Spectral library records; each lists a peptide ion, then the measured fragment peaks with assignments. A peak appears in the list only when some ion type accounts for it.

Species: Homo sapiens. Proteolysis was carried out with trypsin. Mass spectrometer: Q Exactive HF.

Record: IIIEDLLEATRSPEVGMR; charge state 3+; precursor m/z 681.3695
175.120 5 y1
199.180 67 a2
227.176 20 b2
358.159 6 int(IED)
462.249 6 y4
552.283 6 y10(2+)
673.352 19 y12(2+)
729.886 30 y13(2+)
787.403 23 y14(2+)
851.926 27 y15(2+)
908.466 100 y16(2+)
965.000 7 y17(2+)
Certainty: firm

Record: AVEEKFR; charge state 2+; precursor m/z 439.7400
102.056 5 imm. E
120.081 1 imm. F
143.118 100 a2
157.109 1 y1-H2O
171.113 26 b2
175.119 18 y1
201.124 5 int(VE-CO)
229.118 3 int(VE)
231.096 1 int(EE-CO)
259.093 1 int(EE)
281.162 1 y4-H2O(2+)
300.155 2 b3
322.188 12 y2
345.682 29 y5-H2O(2+)
354.686 4 y5(2+)
404.222 12 y6(2+)
433.254 1 y3-NH3
450.282 20 y3
534.258 1 int(EEKF)
561.312 2 y4-H2O
562.304 2 y4-NH3
579.325 32 y4
690.356 12 y5-H2O
708.368 88 y5
807.436 4 y6
Certainty: firm

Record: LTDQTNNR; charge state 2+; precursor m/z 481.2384
112.088 12 imm. R-NH3
158.093 15 y1-NH3
175.119 100 y1
187.143 48 a2
215.138 53 b2
272.136 11 y2-NH3
289.161 68 y2
330.165 9 b3
504.252 28 y4
614.304 13 y5-H2O
632.315 47 y5
747.334 65 y6
848.383 42 y7
Certainty: firm

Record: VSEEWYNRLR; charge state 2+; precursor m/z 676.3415
102.055 15 imm. E
159.092 14 imm. W
159.113 17 a2
175.119 100 y1
187.106 13 b2
217.081 12 int(SE)
288.203 16 y2
298.139 35 b3-H2O
445.193 9 b4
454.245 70 y6(2+)
518.770 60 y7(2+)
541.320 31 y4-NH3
558.344 9 y4
583.280 8 y8(2+)
626.804 46 y9(2+)
667.335 48 prec-H2O(2+)
704.381 74 y5-NH3
890.457 47 y6-NH3
1019.498 31 y7-NH3
1064.471 16 b8
1148.539 17 y8-NH3
1165.556 8 y8
1235.576 35 y9-NH3
Certainty: firm